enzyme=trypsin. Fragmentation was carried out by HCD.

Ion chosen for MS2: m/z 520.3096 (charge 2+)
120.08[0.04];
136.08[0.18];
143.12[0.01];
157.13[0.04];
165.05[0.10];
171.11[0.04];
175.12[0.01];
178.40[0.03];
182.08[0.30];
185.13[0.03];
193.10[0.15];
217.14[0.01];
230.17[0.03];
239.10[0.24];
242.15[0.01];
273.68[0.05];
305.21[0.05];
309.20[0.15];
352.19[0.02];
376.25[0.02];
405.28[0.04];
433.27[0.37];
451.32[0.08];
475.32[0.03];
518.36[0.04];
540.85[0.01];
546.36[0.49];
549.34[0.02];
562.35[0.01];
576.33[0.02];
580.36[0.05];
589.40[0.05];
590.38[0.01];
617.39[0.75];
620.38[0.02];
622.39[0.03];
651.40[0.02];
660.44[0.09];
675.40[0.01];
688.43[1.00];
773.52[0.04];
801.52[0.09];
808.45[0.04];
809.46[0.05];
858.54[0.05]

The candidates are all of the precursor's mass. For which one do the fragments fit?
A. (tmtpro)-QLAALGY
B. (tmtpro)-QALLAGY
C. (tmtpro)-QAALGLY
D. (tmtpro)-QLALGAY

A ((tmtpro)-QLAALGY). Matching the b and y ions to the spectrum gives 9 for A, 6 for B, 5 for C and 5 for D.

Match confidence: confident, 99%
What each peak is:
182.08  y1
239.10  y2
352.19  y3
433.27  b1
546.36  b2
617.39  b3
688.43  b4
801.52  b5
858.54  b6
405.28  a1
518.36  a2
589.40  a3
660.44  a4
773.52  a5
143.12  internal LG-28
157.13  internal LA-28
171.11  internal LG
185.13  internal LA
242.15  internal ALG
136.08  imm(Y)
305.21  cleaved tag